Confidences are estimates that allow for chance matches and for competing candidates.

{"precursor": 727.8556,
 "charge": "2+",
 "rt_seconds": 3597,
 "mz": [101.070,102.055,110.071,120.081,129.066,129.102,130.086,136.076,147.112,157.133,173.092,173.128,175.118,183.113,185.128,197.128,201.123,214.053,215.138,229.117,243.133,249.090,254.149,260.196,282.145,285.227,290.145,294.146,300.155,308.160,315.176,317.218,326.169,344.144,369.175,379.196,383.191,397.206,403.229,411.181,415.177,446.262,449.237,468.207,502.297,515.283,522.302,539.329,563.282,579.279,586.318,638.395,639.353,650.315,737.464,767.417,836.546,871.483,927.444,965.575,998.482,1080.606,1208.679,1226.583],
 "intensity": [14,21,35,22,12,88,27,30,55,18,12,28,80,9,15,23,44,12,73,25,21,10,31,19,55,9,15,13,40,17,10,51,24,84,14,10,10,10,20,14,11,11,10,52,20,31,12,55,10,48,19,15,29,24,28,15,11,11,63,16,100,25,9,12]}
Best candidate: IDDIAC[+57.0215]QHVLDR
Confidence: confident
Mods: carbamidomethylation on C6 | Mass error: -1.2 ppm | Share of listed intensity explained: 37% | Bonds covered: 10 of 11 | Neutral mass: 1453.697 Da
Labelled peaks:
101.070: imm(Q)
110.071: imm(H)
175.118: y1+
201.123: a2+
229.117: b2+
290.145: y2+
300.155: internal DIA
344.144: b3+
403.229: y3+
468.207: b8-H2O++
502.297: y4+
639.353: y5+
767.417: y6+
927.444: y7+
998.482: y8+
1226.583: y10+

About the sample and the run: Sample source (organism): Schistosoma mansoni. Experimental condition: material: male posterior third (back end); time: adult, 45 days after mouse infection; sex: male. The peptides result from digestion with trypsin.